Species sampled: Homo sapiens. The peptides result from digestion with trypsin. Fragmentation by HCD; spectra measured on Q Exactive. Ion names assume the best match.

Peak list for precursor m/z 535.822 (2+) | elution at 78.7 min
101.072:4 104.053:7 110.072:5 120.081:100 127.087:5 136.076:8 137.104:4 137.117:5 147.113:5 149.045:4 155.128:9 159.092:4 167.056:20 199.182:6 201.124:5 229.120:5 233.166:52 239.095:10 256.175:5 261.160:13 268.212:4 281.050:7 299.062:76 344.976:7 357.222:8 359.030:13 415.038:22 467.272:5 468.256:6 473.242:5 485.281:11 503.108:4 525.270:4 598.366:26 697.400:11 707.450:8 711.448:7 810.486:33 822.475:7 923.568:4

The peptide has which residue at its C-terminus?
Lysine, symbol K.

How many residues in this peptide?
It contains 9 residues.

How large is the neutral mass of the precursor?
Applying (m/z − 1.00728) × 2 yields 1069.629 Da.

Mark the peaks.
y1+ 155.128, y2+ 268.212, y6+ 697.400, y7+ 810.486, y8+ 923.568, b2+ 261.160, y1-H2O+ 137.117, b4-H2O+ 485.281, a2+ 233.166, immonium F 120.081

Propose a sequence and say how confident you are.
{"FLLENSVLK(+8)": 0.99}

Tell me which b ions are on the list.
b2.

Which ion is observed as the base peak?
Peak at m/z 120.081, assigned immonium F: the immonium ion of phenylalanine.

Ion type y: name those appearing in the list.
y1, y2, y6, y7 and y8.

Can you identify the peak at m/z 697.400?
The identity of the m/z 697.400 peak is y6+: the last 6 residues (ENSVLK), charge 1+.